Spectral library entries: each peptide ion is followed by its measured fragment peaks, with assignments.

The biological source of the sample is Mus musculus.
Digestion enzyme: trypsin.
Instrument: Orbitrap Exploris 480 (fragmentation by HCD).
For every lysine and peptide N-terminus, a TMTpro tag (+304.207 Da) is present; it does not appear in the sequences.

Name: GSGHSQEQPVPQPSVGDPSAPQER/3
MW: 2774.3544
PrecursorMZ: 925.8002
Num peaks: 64
169.135 8 int. PV-CO
175.121 6 y1
197.130 3 int. PV
198.125 4 int. QP-CO
216.100 3 int. SQ
226.121 16 int. QP
308.183 3
322.181 9 b4++
356.691 4 b5-H2O++
365.205 3
365.697 6 b5++
374.210 7
415.729 6
420.722 7 b6-H2O++
429.727 12 b6++
451.324 3
456.213 7 int. PSVGD
480.251 9
485.245 8 b7-H2O++
489.271 10
493.757 5
494.249 30 b7++
502.762 14
506.294 7 b3
512.251 4 y4-NH3
529.278 9 y4
544.282 8
549.274 12 b8-H2O++
558.279 53 b8++
600.316 3 y5
602.359 4
606.806 9 b9++
607.307 10 b9++ isotope
615.358 7 a4
620.308 4 y12++
620.808 5 y12++ isotope
642.343 6
643.355 16 b4
656.340 7 b10++
702.392 4 a5
730.386 10 b5
767.376 4 y7-NH3
784.402 100 y7
792.486 3
812.423 7
816.445 6
830.434 53
840.436 3 b6-H2O
858.448 8 b6
956.451 5 y9
959.499 3 a7
987.489 11 b7
1088.561 3
1115.551 14 b8
1142.557 3 y11
1212.606 3 b9
1239.607 28 y12
1283.680 4 a10
1311.672 7 b10
1351.652 3
1464.721 28 y14
1465.724 37 y14 isotope
1660.843 4 y16
1661.847 8
Reliability: 99%

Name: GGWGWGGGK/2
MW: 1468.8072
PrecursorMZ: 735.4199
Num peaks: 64
120.082 5
175.121 5
178.168 6
179.171 10
230.172 20
232.179 18
233.189 5
248.196 9
251.206 3
305.216 27 tag ion
362.238 14 b1
388.292 10
404.287 4
419.261 17 b2
451.324 19 y1
508.347 17 y2
548.381 4
548.802 5
551.311 6
565.368 20 y3
577.348 10 a3
578.352 15
588.387 5
605.342 14 b3
616.899 4
622.391 37 y4
628.375 3
637.884 6
662.365 18 b4
705.355 8
722.860 5
808.472 8 y5
809.474 13
820.452 9 a5
821.453 19
823.467 4
848.448 10 b5
849.450 13
865.493 13 y6
866.496 23
892.437 4
905.468 6 b6
906.469 12
963.495 8
1006.480 3
1019.510 6 b8
1020.518 6 b8 isotope
1030.912 3
1037.540 4
1052.579 7
1077.514 4
1109.602 11
1150.559 4
1166.621 13
1238.660 11
1241.667 4
1280.669 5
1291.687 4
1292.672 6
1308.700 28
1309.697 72
1310.693 100
1315.715 13
1316.713 14
Reliability: 99%

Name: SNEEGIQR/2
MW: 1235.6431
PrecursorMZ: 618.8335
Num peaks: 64
143.119 3
154.062 2
158.094 9 y1-NH3
171.114 2
175.120 41 y1
209.105 2
226.121 2
230.172 3
233.182 3
244.095 2
245.127 2
268.143 5
274.106 2
286.153 10 y2-NH3
303.180 6 y2
305.216 5 tag ion
352.128 2
363.201 2
373.139 2 int. NEE
392.250 4 b1
439.177 2
440.266 2
456.261 2 y4-NH3
473.287 31 y4
506.294 4 b2
535.253 2
586.309 3
602.248 3
602.331 19 y5
607.343 3 a3
609.829 4 p-H2O++
635.338 13 b3
661.321 2
731.374 4 y6
736.386 2 a4
746.355 2
764.381 10 b4
774.351 2
821.404 29 b5
828.392 4 y7-NH3
845.418 6 y7
906.496 6 a6
932.451 5
934.489 12 b6
986.463 2
987.466 3
1003.495 2
1004.485 5
1007.498 3
1016.492 3
1057.503 8
1058.498 17
1063.512 5
1064.518 6
1074.526 37
1075.525 75
1076.523 100
1080.536 23
1081.541 32
1102.522 4
1103.521 4
1104.521 5
1105.522 8
1109.538 2
Reliability: 99%

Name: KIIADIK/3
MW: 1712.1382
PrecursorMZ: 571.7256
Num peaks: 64
120.082 17
136.077 33
175.120 16
230.172 70
232.179 15
233.182 25
248.196 10
305.217 49 tag ion
355.267 23
369.265 33 b1++
388.291 26
411.810 16
418.302 10
419.718 10
425.807 42 b2++
451.324 79 y1
468.353 13
470.301 16
472.291 10
482.350 39 b3++
493.265 16
517.870 12 b4++
523.284 12
564.409 82 y2
575.383 71 b5++
582.402 10
583.403 13
631.927 12 b6++
642.399 23
679.438 31 y3
690.471 11
704.979 20
729.362 12
737.522 17 b1
741.500 10
742.500 16
750.474 47 y4
757.426 21
776.023 14
776.519 51
777.016 81
779.523 100
803.558 11
808.571 18
863.559 29 y5
942.546 12
963.692 10 b3
976.643 31 y6
988.627 23
989.621 28
992.632 16
994.643 20
995.640 22
1107.725 10
1149.760 29 b5
1328.876 11
1388.899 19
1390.888 46
1392.883 50
1396.902 23
1398.905 32
1400.914 36
1402.921 54
1404.922 47
Reliability: 85%
Competing matches: KLIADLK (confidence 15%)